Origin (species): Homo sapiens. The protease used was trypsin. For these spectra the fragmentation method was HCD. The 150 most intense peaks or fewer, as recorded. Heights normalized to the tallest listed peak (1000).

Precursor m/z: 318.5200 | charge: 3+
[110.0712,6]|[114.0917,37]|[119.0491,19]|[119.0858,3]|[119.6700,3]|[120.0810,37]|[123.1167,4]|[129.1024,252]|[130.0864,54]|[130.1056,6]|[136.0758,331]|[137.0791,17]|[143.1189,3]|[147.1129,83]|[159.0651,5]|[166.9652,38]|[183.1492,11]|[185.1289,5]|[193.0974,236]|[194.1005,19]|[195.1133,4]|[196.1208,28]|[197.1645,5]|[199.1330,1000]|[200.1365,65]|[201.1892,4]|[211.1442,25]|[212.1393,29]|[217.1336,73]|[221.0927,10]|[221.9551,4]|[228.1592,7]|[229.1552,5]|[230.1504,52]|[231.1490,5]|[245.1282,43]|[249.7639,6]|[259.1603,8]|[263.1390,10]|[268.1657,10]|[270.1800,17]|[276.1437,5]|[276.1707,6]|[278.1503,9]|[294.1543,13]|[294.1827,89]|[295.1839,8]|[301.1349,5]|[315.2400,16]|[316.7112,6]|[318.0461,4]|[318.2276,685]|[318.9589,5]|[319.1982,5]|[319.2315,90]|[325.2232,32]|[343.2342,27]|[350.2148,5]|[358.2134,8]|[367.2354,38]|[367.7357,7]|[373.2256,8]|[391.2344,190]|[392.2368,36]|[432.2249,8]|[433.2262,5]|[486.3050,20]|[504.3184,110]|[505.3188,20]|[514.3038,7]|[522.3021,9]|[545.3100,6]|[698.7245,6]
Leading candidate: GYTKLPFK
How sure: 99%
Chemical formula: C47H72N10O11
Matched intensity: 47%
From protein: MBT domain-containing protein 1 (MBTD1, Q05BQ5)
Residues: 458-465
Measured neutral mass: 952.538 Da
Peak annotations: {"147.11": "y1", "294.18": "y2", "391.23": "y3", "196.12": "y3(2+)", "504.32": "y4", "316.71": "y5(2+)", "367.24": "y6(2+)", "221.09": "b2", "129.10": "y1-18", "130.09": "y1-17", "276.17": "y2-18", "373.23": "y3-18", "486.31": "y4-18", "432.22": "b4-18", "545.31": "b5-18", "193.10": "a2", "183.15": "internal LP-28", "211.14": "internal LP", "212.14": "internal TK-18", "217.13": "internal PF-28", "230.15": "internal TK", "245.13": "internal PF", "325.22": "internal TKL-18", "343.23": "internal TKL", "358.21": "internal LPF", "120.08": "F immonium", "136.08": "Y immonium", "130.11": "y1-18 M+1", "137.08": "Y immonium M+1", "194.10": "a2 M+1", "295.18": "y2 M+1", "367.74": "y6(2+) M+1", "392.24": "y3 M+1", "505.32": "y4 M+1"}